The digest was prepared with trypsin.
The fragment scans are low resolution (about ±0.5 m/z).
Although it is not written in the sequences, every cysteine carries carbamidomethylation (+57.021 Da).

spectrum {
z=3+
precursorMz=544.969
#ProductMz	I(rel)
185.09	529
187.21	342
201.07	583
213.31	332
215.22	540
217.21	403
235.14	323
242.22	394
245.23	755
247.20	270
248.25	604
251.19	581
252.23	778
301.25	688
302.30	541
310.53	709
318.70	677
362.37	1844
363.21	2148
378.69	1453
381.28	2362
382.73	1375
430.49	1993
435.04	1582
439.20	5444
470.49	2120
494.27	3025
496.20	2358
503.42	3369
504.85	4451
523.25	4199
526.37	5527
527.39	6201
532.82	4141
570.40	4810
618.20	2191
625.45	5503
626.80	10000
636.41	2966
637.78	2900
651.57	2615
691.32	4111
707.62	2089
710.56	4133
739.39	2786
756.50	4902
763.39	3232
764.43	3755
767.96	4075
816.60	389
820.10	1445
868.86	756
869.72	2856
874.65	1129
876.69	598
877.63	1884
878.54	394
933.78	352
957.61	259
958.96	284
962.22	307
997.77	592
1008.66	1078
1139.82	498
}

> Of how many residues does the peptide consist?
13 amino acid residues.

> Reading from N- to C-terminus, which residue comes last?
Lysine, written K.

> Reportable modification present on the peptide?
Yes, it bears a heavy SILAC label on R1 and a heavy SILAC label on K13.

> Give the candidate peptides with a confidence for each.
R[Label:13C(6)15N(4)]NEILQLMMLEPK[Label:13C(6)15N(2)] (confidence 99%)

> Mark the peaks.
626.80 = b10++ | 625.45 = y5 | 439.20 = b7++ | 756.50 = y6 | 570.40 = b9++ | 504.85 = b8++ | 523.25 = b4 | 691.32 = b11++ | 764.43 = b6 | 494.27 = y4 | 636.41 = b5 | 869.72 = y7 | 381.28 = y3 | 496.20 = b8-H2O++ or b8-NH3++ | 363.21 = y3-H2O | 430.49 = b7-H2O++ | 877.63 = b7 | 435.04 = y7++ | 378.69 = y6++ | 382.73 = b6++ | 1008.66 = b8 | 252.23 = y2 | 318.70 = b5++ | 1139.82 = b9 | 878.54 = b7 13C | 235.14 = y2-NH3

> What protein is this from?
FeS assembly ATPase SufC (sufC, A0A0H3K7Q2), residues 154 to 166.

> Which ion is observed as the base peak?
m/z 626.80 is due to b10++, that is, the first 10 residues (RNEILQLMML), charge 2+.

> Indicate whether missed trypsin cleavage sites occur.
It has none.